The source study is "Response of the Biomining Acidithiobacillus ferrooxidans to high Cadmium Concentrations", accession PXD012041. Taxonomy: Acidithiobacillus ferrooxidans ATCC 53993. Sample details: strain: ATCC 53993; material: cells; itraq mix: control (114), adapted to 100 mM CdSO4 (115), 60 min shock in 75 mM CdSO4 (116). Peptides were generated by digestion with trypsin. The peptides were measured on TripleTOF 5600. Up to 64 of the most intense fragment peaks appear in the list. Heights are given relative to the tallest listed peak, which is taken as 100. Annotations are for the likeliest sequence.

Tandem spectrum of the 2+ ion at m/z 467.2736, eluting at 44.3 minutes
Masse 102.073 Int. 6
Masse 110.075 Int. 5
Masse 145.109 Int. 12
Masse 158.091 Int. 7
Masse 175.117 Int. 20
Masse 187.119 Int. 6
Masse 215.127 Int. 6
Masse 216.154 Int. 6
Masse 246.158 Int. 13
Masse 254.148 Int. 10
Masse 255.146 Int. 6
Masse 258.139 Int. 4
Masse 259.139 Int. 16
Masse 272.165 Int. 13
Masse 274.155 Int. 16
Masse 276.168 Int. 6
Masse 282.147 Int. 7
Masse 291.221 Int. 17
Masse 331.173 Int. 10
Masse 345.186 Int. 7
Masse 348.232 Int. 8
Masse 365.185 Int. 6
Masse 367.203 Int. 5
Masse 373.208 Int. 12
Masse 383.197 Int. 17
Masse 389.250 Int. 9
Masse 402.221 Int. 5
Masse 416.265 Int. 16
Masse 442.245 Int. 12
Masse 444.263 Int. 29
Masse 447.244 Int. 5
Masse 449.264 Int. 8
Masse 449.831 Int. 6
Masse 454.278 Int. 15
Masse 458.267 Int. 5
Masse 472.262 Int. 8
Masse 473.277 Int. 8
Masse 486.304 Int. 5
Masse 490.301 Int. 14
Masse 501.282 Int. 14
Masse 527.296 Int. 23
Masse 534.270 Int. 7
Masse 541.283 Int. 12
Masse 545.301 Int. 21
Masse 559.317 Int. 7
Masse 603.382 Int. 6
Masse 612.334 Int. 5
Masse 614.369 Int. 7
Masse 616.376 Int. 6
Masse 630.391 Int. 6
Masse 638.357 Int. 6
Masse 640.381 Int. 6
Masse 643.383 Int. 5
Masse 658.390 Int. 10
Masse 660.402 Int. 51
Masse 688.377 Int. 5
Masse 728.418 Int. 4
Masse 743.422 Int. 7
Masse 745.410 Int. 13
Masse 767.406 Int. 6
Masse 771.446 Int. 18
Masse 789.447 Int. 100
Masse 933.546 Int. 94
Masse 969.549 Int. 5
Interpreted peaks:
175.117 → y1 +R
276.168 → y2 +T
389.250 → y3 +L
490.301 → y4 +T
603.382 → y5 +L
660.402 → y6 +G
274.155 → b1 +[iTRAQ4plex]-E
331.173 → b2 +G
444.263 → b3 +L
545.301 → b4 +T
658.390 → b5 +L
158.091 → y1-NH3
259.139 → y2-NH3
473.277 → y4-NH3
643.383 → y6-NH3
527.296 → b4-H2O
640.381 → b5-H2O
246.158 → a1
416.265 → a3
630.391 → a5
458.267 → parent-H2O^2+
933.546 → parent
145.109 → tag ion
Proposed peptide: [iTRAQ4plex]-EGLTLTR (0.99)
Mods: an iTRAQ 4-plex tag on the N-terminus
Chemical formula: C37[13C]3H72N11[15N]O13
Calculated mass: 932.5413 Da
Precursor mass error: -9.2 ppm
Matched intensity: 49%
Bonds covered: 6 of 6
Protein match: Small ribosomal subunit protein uS2 (rpsB, A0A2W1KH19)
Residues: 134-140
Measured neutral mass: 932.533 Da
Stretches of unproven order: none